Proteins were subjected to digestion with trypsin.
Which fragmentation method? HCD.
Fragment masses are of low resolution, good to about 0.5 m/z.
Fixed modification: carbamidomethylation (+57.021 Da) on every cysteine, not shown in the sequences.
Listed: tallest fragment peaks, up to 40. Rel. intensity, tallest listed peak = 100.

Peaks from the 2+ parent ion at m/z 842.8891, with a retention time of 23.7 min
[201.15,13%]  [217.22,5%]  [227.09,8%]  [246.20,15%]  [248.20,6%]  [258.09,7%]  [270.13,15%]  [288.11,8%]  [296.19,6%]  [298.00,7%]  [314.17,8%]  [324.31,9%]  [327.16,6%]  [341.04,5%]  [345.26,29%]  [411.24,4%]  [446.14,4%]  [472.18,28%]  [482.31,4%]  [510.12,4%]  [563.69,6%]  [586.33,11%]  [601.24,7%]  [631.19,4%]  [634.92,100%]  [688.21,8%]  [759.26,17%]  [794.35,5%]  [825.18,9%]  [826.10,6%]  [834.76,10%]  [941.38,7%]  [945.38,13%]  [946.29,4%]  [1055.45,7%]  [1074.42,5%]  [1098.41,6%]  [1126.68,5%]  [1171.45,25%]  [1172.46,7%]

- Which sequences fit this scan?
  AESEPPESVASEPEAR
Confidence in the match: 99%

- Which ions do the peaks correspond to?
  y_2 246.20, y_4 472.18, y_5 601.24, y_6 688.21, y_7 759.26, y_9 945.38, y_10 1074.42, y_11 1171.45, y_11²⁺ 586.33, y_12²⁺ 634.92, b_2 201.15, b_3 288.11, b_3-H2O 270.13, precursor-NH3²⁺ 834.76, y_9 13C 946.29, y_11 13C 1172.46

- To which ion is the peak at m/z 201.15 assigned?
  mz=201.15; ion=b_2; description=the first 2 residues (AE), charge 1+

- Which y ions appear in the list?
  y2, y4, y5, y6, y7, y9, y10, y11 and y12.